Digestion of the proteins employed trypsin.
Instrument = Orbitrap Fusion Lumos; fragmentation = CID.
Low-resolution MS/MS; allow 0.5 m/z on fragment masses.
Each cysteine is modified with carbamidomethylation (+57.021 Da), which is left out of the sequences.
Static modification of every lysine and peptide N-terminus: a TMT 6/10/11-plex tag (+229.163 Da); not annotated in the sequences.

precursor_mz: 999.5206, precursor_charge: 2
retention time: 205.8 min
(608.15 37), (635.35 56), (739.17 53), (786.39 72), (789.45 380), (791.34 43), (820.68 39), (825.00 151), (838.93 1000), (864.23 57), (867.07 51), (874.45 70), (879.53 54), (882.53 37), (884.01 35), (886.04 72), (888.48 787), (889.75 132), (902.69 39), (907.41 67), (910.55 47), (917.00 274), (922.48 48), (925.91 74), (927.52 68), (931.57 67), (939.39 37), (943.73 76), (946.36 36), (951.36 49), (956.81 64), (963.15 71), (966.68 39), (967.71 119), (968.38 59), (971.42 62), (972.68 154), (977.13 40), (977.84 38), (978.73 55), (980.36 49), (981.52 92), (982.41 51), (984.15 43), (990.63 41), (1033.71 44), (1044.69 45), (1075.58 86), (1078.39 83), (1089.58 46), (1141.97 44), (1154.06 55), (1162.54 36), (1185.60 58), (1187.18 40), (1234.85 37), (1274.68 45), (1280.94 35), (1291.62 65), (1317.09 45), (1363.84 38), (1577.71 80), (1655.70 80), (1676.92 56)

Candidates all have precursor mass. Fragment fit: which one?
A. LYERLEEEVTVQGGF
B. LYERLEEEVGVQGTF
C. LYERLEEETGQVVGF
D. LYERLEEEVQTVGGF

Selected: C, LYERLEEETGQVVGF. b and y ions matched in the spectrum: 10 for A, 9 for B, 13 for C and 10 for D.

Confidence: 99%
Identified fragments: b3 (635.35), b11²⁺ (789.45), b4 (791.34), b12²⁺ (838.93), b13²⁺ (888.48), b14²⁺ (917.00), b6 (1033.71), b7 (1162.54), b8-NH3 (1274.68), b8 (1291.62), b11 (1577.71), y14 (1655.70), b12 (1676.92)